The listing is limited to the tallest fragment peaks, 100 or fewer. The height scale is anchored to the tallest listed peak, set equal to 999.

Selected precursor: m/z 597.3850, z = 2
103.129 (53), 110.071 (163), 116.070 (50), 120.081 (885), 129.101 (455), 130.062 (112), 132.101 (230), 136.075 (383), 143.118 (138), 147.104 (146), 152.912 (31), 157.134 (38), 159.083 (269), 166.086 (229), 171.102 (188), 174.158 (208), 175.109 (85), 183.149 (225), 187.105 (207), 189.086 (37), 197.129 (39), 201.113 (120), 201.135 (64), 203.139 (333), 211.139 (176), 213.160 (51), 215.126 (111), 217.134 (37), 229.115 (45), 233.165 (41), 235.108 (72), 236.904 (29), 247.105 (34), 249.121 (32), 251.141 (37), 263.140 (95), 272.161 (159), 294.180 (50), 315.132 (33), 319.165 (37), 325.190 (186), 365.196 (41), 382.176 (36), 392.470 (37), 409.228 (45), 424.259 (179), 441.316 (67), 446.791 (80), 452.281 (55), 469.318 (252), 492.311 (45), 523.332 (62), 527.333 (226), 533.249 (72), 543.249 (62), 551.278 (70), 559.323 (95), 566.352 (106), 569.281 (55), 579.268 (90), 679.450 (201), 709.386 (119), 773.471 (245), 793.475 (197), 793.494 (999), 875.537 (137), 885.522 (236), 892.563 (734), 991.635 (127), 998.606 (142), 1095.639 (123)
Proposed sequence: KLNIPINVVAL (near certain)
PTMs: none
Molecular formula: C56H100N14O14
Precursor mass error: +0.9 ppm
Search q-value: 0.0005
Neutral mass: 1192.755 Da
Order not shown by the fragments: K1-I4, P5-I6
Peak assignments: 132.10 is y1, 203.14 is y2, 469.32 is b4, 679.45 is b6, 793.49 is b7, 892.56 is b8, 446.79 is b8++, 991.64 is b9, 452.28 is b4-NH3, 875.54 is b8-NH3, 523.33 is b10-NH3++, 441.32 is a4, 325.19 is int NIP, 424.26 is int PINV

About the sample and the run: Proteolysis: trypsin.